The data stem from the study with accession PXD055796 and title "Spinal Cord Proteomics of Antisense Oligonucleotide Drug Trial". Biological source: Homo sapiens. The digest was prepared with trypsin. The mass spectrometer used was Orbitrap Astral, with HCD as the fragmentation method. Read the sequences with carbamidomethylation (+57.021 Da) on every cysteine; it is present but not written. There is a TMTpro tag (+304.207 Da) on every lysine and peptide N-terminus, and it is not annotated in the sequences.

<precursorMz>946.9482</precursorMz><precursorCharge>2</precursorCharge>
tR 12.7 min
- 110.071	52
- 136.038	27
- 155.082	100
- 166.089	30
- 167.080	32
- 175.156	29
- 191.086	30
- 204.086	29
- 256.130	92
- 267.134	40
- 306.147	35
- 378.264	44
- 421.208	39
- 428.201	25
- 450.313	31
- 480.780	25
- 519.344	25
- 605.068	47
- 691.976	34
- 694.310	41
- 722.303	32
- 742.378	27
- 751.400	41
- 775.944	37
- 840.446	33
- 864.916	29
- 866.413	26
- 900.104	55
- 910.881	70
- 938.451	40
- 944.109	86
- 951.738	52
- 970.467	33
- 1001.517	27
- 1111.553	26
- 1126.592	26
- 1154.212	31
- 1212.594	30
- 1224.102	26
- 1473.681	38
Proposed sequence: DFSSVEGVSMEPGTF - likely, 65%
Measured neutral mass: 1891.882 Da
Assignments:
- 110.071	52 (unassigned)
- 136.038	27 (unassigned)
- 155.082	100 (unassigned)
- 166.089	30 (y1)
- 167.080	32 (unassigned)
- 175.156	29 (unassigned)
- 191.086	30 (unassigned)
- 204.086	29 (unassigned)
- 256.130	92 (unassigned)
- 267.134	40 (y2)
- 306.147	35 (y3-H2O)
- 378.264	44 (unassigned)
- 421.208	39 (y4)
- 428.201	25 (unassigned)
- 450.313	31 (unassigned)
- 480.780	25 (unassigned)
- 519.344	25 (unassigned)
- 605.068	47 (unassigned)
- 691.976	34 (unassigned)
- 694.310	41 (unassigned)
- 722.303	32 (unassigned)
- 742.378	27 (unassigned)
- 751.400	41 (unassigned)
- 775.944	37 (unassigned)
- 840.446	33 (b5)
- 864.916	29 (unassigned)
- 866.413	26 (unassigned)
- 900.104	55 (unassigned)
- 910.881	70 (unassigned)
- 938.451	40 (precursor-NH3^2+)
- 944.109	86 (unassigned)
- 951.738	52 (unassigned)
- 970.467	33 (unassigned)
- 1001.517	27 (unassigned)
- 1111.553	26 (unassigned)
- 1126.592	26 (unassigned)
- 1154.212	31 (unassigned)
- 1212.594	30 (b9)
- 1224.102	26 (unassigned)
- 1473.681	38 (y14)